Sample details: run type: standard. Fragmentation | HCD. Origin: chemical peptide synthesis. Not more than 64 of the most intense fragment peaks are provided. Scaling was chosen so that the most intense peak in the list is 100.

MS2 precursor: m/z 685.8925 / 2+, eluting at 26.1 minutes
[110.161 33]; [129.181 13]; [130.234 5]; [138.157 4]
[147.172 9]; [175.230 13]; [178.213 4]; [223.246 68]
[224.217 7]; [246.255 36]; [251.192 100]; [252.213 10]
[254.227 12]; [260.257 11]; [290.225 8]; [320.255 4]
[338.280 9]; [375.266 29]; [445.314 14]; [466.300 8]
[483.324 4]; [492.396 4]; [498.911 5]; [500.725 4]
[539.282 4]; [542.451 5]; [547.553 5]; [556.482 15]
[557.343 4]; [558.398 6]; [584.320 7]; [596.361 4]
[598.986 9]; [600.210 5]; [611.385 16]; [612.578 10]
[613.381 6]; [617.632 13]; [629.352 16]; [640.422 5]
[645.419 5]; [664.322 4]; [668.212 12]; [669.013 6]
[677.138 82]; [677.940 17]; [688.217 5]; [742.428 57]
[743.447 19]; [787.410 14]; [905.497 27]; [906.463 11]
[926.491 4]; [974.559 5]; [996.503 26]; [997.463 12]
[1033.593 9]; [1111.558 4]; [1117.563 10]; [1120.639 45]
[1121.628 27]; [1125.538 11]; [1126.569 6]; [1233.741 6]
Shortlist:
- HLSKYPSIGQLK	90%
Chemical formula: C63H103N17O17 | Precursor error: -1.0 ppm | Observed mass: 1369.770 Da | Order not shown by the fragments: P6-I8, G9-K12
Marked peaks: y10 (1120.64) | y8 (905.50) | b5 (629.35) | y9 (1033.59) | y11 (1233.74) | b8 (926.49)